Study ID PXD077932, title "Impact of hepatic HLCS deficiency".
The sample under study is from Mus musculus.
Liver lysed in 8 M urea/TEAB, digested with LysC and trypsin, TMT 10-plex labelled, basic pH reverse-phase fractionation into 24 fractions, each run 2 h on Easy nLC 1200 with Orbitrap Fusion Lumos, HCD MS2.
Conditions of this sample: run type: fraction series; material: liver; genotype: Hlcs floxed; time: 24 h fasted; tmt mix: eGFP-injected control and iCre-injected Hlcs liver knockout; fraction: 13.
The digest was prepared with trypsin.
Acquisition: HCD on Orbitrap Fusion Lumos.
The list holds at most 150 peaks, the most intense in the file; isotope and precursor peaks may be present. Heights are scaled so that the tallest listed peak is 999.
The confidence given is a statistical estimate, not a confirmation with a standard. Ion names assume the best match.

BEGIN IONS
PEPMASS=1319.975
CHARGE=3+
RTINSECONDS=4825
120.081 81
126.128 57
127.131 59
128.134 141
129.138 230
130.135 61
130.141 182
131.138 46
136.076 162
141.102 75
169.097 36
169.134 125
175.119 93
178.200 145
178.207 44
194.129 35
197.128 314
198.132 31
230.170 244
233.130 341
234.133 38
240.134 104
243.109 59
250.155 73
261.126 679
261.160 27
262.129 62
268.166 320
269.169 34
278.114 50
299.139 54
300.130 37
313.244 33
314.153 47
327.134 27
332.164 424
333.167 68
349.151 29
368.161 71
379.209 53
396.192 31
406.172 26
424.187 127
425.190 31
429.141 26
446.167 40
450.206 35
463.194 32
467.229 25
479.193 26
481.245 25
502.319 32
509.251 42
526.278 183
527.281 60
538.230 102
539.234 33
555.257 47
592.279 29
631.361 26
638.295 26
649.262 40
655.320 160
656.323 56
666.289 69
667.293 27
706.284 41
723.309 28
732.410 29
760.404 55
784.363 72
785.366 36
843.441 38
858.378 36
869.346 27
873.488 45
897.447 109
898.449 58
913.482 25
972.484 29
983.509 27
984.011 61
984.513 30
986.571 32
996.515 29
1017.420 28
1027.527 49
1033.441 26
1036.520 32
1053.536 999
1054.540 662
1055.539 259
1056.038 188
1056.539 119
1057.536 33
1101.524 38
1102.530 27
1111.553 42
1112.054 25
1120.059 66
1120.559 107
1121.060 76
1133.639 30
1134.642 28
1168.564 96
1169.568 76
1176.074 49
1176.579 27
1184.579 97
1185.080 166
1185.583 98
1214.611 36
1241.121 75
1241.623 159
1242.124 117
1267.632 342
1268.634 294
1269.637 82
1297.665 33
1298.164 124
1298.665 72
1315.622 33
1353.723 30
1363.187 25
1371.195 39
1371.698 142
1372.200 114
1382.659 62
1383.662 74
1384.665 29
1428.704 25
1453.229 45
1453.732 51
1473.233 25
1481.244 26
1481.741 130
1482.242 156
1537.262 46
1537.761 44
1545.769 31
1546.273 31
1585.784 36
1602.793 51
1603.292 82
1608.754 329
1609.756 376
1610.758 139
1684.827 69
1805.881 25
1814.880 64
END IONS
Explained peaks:
- 120.08: immonium F
- 126.13: reporter ion
- 127.13: reporter ion
- 128.13: reporter ion
- 129.14: reporter ion
- 130.14: reporter ion
- 130.14: reporter ion
- 131.14: reporter ion
- 136.08: immonium Y
- 141.10: internal AP-CO
- 169.10: internal AP
- 175.12: y1
- 197.13: b2-CH4SO
- 198.13: b2-CH4SO isotope
- 230.17: intact tag
- 233.13: a2
- 234.13: a2 isotope
- 243.11: internal NQ
- 261.13: b2
- 261.16: internal FL
- 262.13: b2 isotope
- 268.17: b3-CH4SO
- 269.17: b3-CH4SO isotope
- 278.11: internal YN
- 299.14: internal YY-CO
- 300.13: internal NQG
- 314.15: b3-H2O
- 327.13: internal YY
- 332.16: b3
- 333.17: b3 isotope
- 349.15: internal QGY
- 368.16: internal GYF
- 379.21: y3
- 406.17: internal YNQ
- 424.19: internal PYY
- 425.19: internal PYY isotope
- 463.19: internal YNQG
- 481.25: internal GYFL
- 502.32: internal GSK(+229.16)
- 509.25: y4-NH3
- 526.28: y4
- 527.28: y4 isotope
- 538.23: internal PYYN
- 539.23: internal PYYN isotope
- 592.28: b5
- 631.36: internal EGSK(+229.16)
- 638.30: y5-NH3
- 655.32: y5
- 656.32: y5 isotope
- 666.29: internal PYYNQ
- 667.29: internal PYYNQ isotope
- 723.31: internal PYYNQG
- 784.36: y6
- 785.37: y6 isotope
- 897.45: y7
- 898.45: y7 isotope
- 983.51: y15 2+
- 984.01: y15 2+ isotope
- 984.51: y15 2+ 2nd isotope
- 996.52: y8
- 1053.54: y9
- 1054.54: y9 isotope
- 1055.54: y9 2nd isotope
- 1056.54: y9 3rd isotope
- 1111.55: y18-NH3 2+
- 1112.05: y18-NH3 2+ isotope
- 1120.06: y18 2+
- 1120.56: y18 2+ isotope
- 1121.06: y18 2+ 2nd isotope
- 1168.56: y10
- 1169.57: y10 isotope
- 1176.07: y19-NH3 2+
- 1176.58: y19-NH3 2+ isotope
- 1184.58: y19 2+
- 1185.08: y19 2+ isotope
- 1185.58: y19 2+ 2nd isotope
- 1241.12: y20 2+
- 1241.62: y20 2+ isotope
- 1242.12: y20 2+ 2nd isotope
- 1267.63: y11
- 1268.63: y11 isotope
- 1269.64: y11 2nd isotope
- 1297.67: y21 2+
- 1371.20: y22 2+
- 1382.66: y12
- 1383.66: y12 isotope
- 1384.67: y12 2nd isotope
- 1481.24: y24 2+
- 1608.75: y14
- 1609.76: y14 isotope
- 1610.76: y14 2nd isotope
Match: M(+15.99)LAPYYNQGYFLIEEGSK(+229.16)PEDVDGVLEEFGFR [0.99]
Molecular formula: C179[13C]4H266N39[15N]O56S; Theoretical neutral mass: 3956.9022 Da; Intensity explained: 78%; Cleavages seen: 22 of 31; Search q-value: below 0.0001; Protein: Peroxisomal bifunctional enzyme (Ehhadh, Q9DBM2); Residues whose order the peaks leave open: M1-L2, P4-Y5, Y6-Q8, G9-Y10, E15-S17, P19-E20, G30-F31